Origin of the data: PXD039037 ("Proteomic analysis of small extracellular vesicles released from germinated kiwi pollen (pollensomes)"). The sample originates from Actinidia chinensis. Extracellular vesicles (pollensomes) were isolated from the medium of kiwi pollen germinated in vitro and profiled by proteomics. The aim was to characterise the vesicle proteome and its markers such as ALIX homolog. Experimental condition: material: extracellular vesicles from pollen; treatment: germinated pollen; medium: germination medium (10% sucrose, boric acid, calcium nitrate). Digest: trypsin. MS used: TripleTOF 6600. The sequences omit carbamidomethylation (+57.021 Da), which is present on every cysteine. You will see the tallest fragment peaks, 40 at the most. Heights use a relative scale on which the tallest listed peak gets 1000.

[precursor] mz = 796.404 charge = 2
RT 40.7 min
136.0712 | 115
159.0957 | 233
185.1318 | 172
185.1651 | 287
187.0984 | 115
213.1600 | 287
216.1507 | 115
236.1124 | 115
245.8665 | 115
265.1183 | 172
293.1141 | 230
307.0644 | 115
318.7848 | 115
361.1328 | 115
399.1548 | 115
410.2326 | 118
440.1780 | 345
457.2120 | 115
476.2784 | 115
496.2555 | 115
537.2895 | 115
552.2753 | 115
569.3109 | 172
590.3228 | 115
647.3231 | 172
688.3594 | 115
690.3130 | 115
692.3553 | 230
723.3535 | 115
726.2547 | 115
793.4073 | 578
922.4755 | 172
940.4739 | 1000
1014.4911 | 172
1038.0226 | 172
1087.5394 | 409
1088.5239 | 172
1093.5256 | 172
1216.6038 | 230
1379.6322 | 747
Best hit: LVYEFFTDTLTSR (99%)
Elemental formula: C74H110N16O23
Theoretical neutral mass: 1590.7930 Da
Backbone bonds with an ion: 7 of 12
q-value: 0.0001
Measured neutral mass: 1590.793 Da
Order not shown by the fragments: L1-V2, D8-T9, L10-R13
Fragment annotation:
136.0712 | 115 <unknown>
159.0957 | 233 <unknown>
185.1318 | 172 <unknown>
185.1651 | 287 <a2>
187.0984 | 115 <unknown>
213.1600 | 287 <b2>
216.1507 | 115 <unknown>
236.1124 | 115 <unknown>
245.8665 | 115 <unknown>
265.1183 | 172 <YE-CO internal>
293.1141 | 230 <YE internal>
307.0644 | 115 <unknown>
318.7848 | 115 <unknown>
361.1328 | 115 <unknown>
399.1548 | 115 <unknown>
410.2326 | 118 <unknown>
440.1780 | 345 <YEF internal>
457.2120 | 115 <unknown>
476.2784 | 115 <y4>
496.2555 | 115 <unknown>
537.2895 | 115 <unknown>
552.2753 | 115 <unknown>
569.3109 | 172 <unknown>
590.3228 | 115 <unknown>
647.3231 | 172 <unknown>
688.3594 | 115 <unknown>
690.3130 | 115 <unknown>
692.3553 | 230 <y6>
723.3535 | 115 <unknown>
726.2547 | 115 <unknown>
793.4073 | 578 <y7>
922.4755 | 172 <y8-H2O>
940.4739 | 1000 <y8>
1014.4911 | 172 <unknown>
1038.0226 | 172 <unknown>
1087.5394 | 409 <y9>
1088.5239 | 172 <unknown>
1093.5256 | 172 <unknown>
1216.6038 | 230 <y10>
1379.6322 | 747 <y11>